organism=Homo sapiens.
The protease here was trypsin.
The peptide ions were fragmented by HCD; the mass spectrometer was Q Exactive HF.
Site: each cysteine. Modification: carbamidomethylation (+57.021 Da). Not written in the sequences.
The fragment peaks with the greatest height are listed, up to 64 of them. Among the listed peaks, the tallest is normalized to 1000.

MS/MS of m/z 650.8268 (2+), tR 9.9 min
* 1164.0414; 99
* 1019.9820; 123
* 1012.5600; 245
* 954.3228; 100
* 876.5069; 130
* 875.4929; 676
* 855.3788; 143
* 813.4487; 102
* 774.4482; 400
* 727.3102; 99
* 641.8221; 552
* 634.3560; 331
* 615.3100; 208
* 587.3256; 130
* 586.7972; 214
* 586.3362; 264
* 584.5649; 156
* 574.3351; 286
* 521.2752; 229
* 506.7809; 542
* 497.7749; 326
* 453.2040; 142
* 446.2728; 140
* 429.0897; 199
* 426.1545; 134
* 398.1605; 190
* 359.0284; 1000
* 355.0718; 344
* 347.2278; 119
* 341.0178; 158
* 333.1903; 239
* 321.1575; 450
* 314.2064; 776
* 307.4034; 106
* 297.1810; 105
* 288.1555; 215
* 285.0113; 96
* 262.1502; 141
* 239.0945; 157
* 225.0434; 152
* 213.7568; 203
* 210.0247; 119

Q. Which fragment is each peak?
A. 262.1502 [y2 +SR], 333.1903 [y3 +A], 446.2728 [y4 +L], 574.3351 [y5 +Q], 774.4482 [y6 +K[Lactyl]], 875.4929 [y7 +T], 1012.5600 [y8 +H], 506.7809 [y8^2], 586.7972 [y9^2 +C], 615.3100 [y10^2 +G], 426.1545 [b4], 727.3102 [b6 +TK[Lactyl]], 855.3788 [b7 +Q], 497.7749 [y8-18^2], 398.1605 [a4], 641.8221 [parent-18^2]

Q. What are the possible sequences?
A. AGCHTK[Lactyl]QLASR
ID confidence: 90%

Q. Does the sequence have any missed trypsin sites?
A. None were missed.

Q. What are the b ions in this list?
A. b4, b6 and b7.

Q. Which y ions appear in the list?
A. y2, y3, y4, y5, y6, y7, y8, y9 and y10.

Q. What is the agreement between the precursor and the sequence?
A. Error in ppm: +2.8 (calculated m/z 650.8250).